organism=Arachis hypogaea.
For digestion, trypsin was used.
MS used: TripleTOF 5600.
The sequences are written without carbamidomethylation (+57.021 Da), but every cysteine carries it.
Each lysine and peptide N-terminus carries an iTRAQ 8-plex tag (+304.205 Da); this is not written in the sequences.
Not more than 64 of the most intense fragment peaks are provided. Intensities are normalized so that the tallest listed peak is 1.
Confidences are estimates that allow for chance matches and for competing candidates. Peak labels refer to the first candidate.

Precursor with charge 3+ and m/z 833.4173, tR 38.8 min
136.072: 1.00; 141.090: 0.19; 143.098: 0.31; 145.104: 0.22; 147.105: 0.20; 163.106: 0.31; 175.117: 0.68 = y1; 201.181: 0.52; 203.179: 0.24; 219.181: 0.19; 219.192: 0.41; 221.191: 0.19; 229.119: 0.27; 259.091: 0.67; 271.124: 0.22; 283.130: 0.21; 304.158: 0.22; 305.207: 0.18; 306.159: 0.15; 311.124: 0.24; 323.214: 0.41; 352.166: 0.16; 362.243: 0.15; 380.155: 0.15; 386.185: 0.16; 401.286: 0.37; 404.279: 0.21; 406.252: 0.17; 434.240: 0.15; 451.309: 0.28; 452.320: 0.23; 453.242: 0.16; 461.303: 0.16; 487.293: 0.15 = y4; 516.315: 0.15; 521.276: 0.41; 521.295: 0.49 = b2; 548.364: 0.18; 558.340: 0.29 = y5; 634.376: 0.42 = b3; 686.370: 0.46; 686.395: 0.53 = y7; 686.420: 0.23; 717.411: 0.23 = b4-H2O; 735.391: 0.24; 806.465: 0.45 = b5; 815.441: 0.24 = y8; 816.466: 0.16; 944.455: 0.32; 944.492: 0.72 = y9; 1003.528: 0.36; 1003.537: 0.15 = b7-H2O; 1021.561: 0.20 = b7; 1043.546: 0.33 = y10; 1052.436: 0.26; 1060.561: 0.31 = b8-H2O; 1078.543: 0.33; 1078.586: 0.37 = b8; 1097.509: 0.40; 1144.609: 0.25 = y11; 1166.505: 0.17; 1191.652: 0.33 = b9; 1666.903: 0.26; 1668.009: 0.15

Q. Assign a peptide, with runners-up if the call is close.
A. TDITANTGLYTVEEGAANVVR [confident, 99%]

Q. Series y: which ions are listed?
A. y1, y4, y5, y7, y8, y9, y10 and y11.

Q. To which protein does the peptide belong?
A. (+)-neomenthol dehydrogenase (Ahy_A02g009450, A0A445EH16), residues 254 to 274.

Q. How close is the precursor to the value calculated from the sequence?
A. Theoretical m/z 833.4395; mass error -26.6 ppm.